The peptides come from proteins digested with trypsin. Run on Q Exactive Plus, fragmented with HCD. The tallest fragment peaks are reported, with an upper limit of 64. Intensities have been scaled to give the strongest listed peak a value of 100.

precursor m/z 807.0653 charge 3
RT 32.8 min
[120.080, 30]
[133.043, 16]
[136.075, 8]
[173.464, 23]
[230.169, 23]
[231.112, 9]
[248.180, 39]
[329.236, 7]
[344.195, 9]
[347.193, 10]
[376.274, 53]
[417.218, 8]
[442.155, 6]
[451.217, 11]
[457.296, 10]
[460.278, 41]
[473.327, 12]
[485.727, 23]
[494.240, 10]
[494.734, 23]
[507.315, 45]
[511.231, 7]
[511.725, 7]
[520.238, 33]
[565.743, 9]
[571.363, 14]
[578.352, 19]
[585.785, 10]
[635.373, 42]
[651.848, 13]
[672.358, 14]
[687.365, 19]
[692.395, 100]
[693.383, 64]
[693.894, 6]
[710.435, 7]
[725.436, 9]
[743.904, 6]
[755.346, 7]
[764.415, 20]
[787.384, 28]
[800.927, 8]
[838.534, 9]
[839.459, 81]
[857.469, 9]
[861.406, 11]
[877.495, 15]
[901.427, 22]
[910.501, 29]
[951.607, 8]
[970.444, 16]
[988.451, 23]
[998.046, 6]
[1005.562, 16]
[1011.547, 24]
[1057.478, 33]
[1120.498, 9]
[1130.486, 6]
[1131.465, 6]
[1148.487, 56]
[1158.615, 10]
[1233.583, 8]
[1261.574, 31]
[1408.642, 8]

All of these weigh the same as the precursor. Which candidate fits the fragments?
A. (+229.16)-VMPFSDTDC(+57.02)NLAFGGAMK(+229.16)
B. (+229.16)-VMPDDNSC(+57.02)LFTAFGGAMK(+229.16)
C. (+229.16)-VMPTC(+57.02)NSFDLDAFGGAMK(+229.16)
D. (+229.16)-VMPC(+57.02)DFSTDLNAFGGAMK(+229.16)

B, namely (+229.16)-VMPDDNSC(+57.02)LFTAFGGAMK(+229.16).

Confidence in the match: 0.99
Peak assignments:
| m/z | ion |
|---|---|
| 376.274 | y1+ |
| 507.315 | y2+ |
| 578.352 | y3+ |
| 635.373 | y4+ |
| 692.395 | y5+ |
| 839.459 | y6+ |
| 910.501 | y7+ |
| 1011.547 | y8+ |
| 1158.615 | y9+ |
| 329.236 | b1+ |
| 460.278 | b2+ |
| 672.358 | b4+ |
| 787.384 | b5+ |
| 901.427 | b6+ |
| 988.451 | b7+ |
| 1148.487 | b8+ |
| 1261.574 | b9+ |
| 1408.642 | b10+ |
| 970.444 | b7-H2O+ |
| 1130.486 | b8-H2O+ |
| 1131.465 | b8-NH3+ |
| 1120.498 | a8+ |
| 1233.583 | a9+ |
| 442.155 | int(PDDN) |
| 120.080 | immonium F |
| 133.043 | immonium C(cam) |
| 230.169 | cleaved tag |